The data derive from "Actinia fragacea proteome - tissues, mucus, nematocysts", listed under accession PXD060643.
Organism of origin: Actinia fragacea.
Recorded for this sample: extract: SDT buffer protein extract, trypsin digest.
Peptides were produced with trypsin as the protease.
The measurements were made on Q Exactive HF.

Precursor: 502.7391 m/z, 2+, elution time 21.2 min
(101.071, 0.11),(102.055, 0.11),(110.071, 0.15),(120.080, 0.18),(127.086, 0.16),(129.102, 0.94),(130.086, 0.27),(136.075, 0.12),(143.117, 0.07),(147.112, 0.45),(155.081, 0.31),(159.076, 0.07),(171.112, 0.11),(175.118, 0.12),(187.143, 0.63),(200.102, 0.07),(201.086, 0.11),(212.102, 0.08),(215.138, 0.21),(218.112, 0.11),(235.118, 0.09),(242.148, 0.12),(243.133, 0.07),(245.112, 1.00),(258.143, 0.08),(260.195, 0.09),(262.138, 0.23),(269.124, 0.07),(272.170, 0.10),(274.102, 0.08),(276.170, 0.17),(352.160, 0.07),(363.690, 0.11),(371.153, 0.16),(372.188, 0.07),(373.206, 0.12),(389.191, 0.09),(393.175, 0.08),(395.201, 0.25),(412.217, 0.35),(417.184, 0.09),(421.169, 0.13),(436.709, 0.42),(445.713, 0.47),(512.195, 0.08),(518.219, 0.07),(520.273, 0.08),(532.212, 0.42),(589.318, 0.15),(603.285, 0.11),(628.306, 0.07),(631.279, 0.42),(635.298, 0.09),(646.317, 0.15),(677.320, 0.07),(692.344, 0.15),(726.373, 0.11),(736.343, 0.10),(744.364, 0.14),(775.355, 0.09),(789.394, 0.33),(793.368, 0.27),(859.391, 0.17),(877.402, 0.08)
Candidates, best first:
- GGPGTDFKPE - 99%
Formula: C44H65N11O16; Precursor error: +2.6 ppm; From protein: 40S ribosomal protein S10-like (LOC116306921, A0A6P8J0E9); Precursor neutral mass: 1003.464 Da; Peptide ends: one end was not made by the enzyme
Assignments:
y2	245.11
y3	373.21
y4	520.27
y5	635.30
y6	736.34
y7	793.37
y8 2+	445.71
b3	212.10
b4	269.12
y7-H2O	775.36
y8-H2O 2+	436.71
b5-H2O	352.16
GTD internal	274.10
PGTD internal	371.15
GTDF internal	421.17
PGTDF internal	518.22
PGTDFK internal	646.32
imm E	102.06
imm F	120.08